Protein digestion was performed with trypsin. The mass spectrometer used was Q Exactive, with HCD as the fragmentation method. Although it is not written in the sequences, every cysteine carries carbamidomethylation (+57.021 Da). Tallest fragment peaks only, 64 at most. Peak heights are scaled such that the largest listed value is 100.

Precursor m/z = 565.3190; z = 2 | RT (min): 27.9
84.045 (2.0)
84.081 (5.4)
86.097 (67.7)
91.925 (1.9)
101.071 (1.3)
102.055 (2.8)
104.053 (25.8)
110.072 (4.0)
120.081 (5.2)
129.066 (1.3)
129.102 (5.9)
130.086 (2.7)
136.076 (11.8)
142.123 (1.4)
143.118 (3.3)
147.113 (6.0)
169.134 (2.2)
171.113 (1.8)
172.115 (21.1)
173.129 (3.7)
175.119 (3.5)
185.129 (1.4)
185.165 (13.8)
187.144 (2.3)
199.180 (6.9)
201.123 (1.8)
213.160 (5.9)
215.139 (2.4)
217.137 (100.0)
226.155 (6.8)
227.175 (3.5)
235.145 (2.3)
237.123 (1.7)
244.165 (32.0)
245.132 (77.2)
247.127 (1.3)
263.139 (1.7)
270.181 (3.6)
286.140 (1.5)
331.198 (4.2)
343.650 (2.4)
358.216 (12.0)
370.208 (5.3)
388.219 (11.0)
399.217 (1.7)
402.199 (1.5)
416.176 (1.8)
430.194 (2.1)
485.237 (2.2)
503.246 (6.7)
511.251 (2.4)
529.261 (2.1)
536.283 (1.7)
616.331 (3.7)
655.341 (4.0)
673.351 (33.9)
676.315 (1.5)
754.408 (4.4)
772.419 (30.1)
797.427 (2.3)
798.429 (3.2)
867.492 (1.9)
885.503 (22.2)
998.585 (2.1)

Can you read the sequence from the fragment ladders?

The precursor, m/z 565.3190 with charge state 2+, has neutral mass 1128.623 Da.

y ions in order from the C-terminus, measured from water plus a proton (19.018):
y1 147.113: +128.095 = K
y2 244.165: +97.052 = P
y3 331.198: +87.033 = S
y4 388.219: +57.021 = G
y5 503.246: +115.027 = a gap consistent with D
y6 616.331: +113.085 = L/I
y7 673.351: +57.020 = G
y8 772.419: +99.068 = V
y9 885.503: +113.084 = L/I
y10 998.585: +113.082 = L/I
Interval from the last y ion to the full peptide (MH+): 131.05 = M

b series, read from the N-terminus, beginning at a proton (1.007):
b2 245.132: +244.125 = tentatively F + P, or L/I + M, order unknown
b3 358.216: +113.084 = L/I

What the steps support is MLLVGL[115.027]GSPK; they leave the rest open. Each L may be isoleucine.

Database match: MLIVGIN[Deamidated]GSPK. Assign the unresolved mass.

Gap 115.027 -> N[Deamidated] (115.027)
Its calculated mass is 1128.621 Da, and the precursor gives 1128.623.

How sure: 99%
Interpreted peaks:
  84.08 imm(K-17)
  86.10 imm(L/I)
  104.05 imm(M)
  129.10 y1-18
  130.09 y1-17
  143.12 GI-28 internal
  147.11 y1
  171.11 GI internal
  185.17 IV-28 internal
  199.18 LI-28 internal
  213.16 IV internal
  217.14 a2
  226.16 y2-18
  227.18 LI internal
  244.17 y2
  245.13 b2
  270.18 IVG internal
  286.14 GIN[Deamidated] internal
  331.20 y3
  358.22 b3
  370.21 y4-18
  388.22 y4
  485.24 y5-18
  503.25 y5
  616.33 y6
  655.34 y7-18
  673.35 y7
  754.41 y8-18
  772.42 y8
  867.49 y9-18
  885.50 y9
  998.59 y10